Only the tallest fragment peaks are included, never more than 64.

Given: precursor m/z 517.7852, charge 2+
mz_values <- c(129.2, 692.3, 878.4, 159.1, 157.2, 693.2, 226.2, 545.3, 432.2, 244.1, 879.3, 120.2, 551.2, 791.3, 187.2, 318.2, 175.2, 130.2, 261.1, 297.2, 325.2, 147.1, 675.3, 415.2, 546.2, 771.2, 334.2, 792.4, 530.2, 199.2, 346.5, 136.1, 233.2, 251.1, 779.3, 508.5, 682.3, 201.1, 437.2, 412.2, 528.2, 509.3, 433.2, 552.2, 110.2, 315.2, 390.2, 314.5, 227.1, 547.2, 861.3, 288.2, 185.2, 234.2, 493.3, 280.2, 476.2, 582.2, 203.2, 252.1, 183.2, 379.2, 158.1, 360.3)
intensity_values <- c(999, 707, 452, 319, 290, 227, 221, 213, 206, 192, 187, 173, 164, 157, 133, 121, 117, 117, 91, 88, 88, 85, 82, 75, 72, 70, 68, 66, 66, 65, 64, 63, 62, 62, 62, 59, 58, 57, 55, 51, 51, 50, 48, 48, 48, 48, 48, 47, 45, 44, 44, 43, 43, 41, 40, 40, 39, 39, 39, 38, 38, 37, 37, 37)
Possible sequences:
1. GVSVFLNGNK, probability 99%
Chemical formula: C46H75N13O14
Matched intensity: 64%
Backbone bonds with an ion: 8 of 9
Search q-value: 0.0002
Protein match: DNA topoisomerase 2 (Top2, P15348)
Position in protein: 233-242
Taxon: Drosophila melanogaster
Order not fixed by the main ion series: G1-V2
What each peak is: a2 at 129.2, y6 at 692.3, y8 at 878.4, b2 at 157.2, y6 iso1 at 693.2, b3-H2O at 226.2, y5 at 545.3, y4 at 432.2, b3 at 244.1, y8 iso1 at 879.3, Imm-F at 120.2, y7 at 791.3, y3 at 318.2, y2 at 261.1, b4-H2O at 325.2, y1 at 147.1, y6-NH3 at 675.3, y4-NH3 at 415.2, y5 iso1 at 546.2, y7 iso1 at 792.4, y5-NH3 at 528.2, y4 iso1 at 433.2, a4 at 315.2

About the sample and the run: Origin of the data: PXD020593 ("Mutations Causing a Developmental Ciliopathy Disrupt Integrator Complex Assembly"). The study covers Drosophila melanogaster and Homo sapiens. Digestion was done with trypsin. Spectrometer: Orbitrap Fusion. Fragment tolerance: 0.5 m/z.